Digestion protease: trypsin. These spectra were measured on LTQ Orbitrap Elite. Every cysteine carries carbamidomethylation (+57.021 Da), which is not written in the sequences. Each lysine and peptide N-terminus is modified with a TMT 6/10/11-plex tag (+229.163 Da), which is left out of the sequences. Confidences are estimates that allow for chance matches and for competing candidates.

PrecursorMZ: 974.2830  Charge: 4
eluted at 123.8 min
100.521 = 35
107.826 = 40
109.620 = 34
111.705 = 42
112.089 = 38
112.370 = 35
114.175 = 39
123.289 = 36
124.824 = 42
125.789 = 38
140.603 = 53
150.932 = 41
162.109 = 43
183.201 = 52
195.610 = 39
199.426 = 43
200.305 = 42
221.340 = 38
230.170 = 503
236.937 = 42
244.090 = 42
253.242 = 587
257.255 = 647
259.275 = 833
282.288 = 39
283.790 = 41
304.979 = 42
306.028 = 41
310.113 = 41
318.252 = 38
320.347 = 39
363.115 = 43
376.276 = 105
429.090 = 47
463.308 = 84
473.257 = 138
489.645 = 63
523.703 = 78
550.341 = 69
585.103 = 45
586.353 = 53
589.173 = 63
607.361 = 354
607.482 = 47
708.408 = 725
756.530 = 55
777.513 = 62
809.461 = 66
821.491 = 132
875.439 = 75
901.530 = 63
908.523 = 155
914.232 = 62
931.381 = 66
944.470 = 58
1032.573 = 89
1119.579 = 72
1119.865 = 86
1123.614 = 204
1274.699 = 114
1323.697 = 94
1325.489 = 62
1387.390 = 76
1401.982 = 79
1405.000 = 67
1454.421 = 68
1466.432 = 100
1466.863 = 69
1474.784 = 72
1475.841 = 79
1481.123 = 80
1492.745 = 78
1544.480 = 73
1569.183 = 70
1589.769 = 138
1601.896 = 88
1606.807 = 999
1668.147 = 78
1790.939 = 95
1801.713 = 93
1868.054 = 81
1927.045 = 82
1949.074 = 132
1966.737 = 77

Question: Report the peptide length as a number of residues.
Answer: Its length is 28 residues.

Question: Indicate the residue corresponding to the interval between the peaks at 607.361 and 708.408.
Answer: A residue mass of 101.048, that of threonine (T), matches the observed gap of 101.047.

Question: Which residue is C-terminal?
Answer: Lysine (K)

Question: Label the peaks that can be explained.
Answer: y1+ +K 376.276 | y2+ +S 463.308 | y3+ +S 550.341 | y4+ +G 607.361 | y5+ +T 708.408 | y6+ +L 821.491 | y7+ +S 908.523 | y9+ +TN 1123.614 | y11+ +EA 1323.697 | y14+ +PGE 1606.807 | b2+ +QD 473.257 | b5+ +SKD 1032.573 | b7+ +LE 1274.699 | y13-NH3+ 1492.745 | NNK internal 586.353 | cleaved tag 230.170

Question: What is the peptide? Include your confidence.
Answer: QDSKDLEIITTNNKPGEEATNSLTGSSK - 0.99

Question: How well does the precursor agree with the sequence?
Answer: That is an error of -0.3 ppm, since the calculated m/z is 974.2833.

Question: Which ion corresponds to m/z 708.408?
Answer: That's y5+ at m/z 708.408, in other words the last 5 residues (TGSSK), charge 1+.

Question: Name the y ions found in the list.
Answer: y1, y2, y3, y4, y5, y6, y7, y9, y11 and y14.